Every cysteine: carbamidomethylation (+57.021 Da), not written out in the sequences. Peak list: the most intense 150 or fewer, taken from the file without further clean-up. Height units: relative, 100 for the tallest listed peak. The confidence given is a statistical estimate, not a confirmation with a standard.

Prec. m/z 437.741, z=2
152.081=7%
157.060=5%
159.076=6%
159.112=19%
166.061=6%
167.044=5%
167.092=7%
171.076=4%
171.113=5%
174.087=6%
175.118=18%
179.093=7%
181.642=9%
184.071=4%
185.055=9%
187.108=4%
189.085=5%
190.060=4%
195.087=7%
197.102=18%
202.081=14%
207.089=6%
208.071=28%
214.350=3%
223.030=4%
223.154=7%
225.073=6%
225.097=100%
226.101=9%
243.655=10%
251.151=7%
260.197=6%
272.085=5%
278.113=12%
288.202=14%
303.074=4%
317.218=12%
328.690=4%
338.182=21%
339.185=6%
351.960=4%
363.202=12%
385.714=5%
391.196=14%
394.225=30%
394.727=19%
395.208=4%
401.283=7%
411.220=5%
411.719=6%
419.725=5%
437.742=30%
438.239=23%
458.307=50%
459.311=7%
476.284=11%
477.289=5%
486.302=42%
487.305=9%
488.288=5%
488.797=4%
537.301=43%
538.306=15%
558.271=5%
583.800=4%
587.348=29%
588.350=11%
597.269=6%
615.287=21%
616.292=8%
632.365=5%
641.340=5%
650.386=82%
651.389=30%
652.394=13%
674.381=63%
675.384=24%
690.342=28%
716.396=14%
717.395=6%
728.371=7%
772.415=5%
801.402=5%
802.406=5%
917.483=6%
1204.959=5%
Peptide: SHLGYGLK
Confidence: 0.99
Could also be: n/a
Explained intensity: 46%
Bonds covered: 6 of 7
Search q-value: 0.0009
Species: Saccharomyces cerevisiae
Neutral mass: 873.467 Da
Peptide ends: one end was not made by the enzyme
Residues the ladder does not order: G4-Y5
Peak identities:
197.102: a2
207.089: b2-H2O
225.097: b2
226.101: b2+i
260.197: y2
278.113: int. GYG
317.218: y3
338.182: b3
339.185: b3+i
385.714: y7-NH3^2
391.196: int. LGYG
394.225: y7^2
394.727: y7^2+i
437.742: parent^2
438.239: parent^2+i
537.301: y5
538.306: y5+i
558.271: b5
615.287: b6
616.292: b6+i
650.386: y6
651.389: y6+i
652.394: y6+2i
728.371: b7

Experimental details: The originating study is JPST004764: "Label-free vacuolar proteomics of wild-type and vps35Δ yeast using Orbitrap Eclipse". Taxonomy: Saccharomyces cerevisiae. The study asks which proteins, especially retromer cargoes, accumulate in the vacuole when the retromer subunit Vps35 is missing. Vacuoles were isolated from wild-type and vps35 deletion budding yeast grown to stationary phase and compared by label-free proteomics. The sample: strain: BY4741; material: isolated vacuoles; genotype: vps35 deletion; time: stationary phase. Digested with trypsin. Acquired on Orbitrap Eclipse with HCD.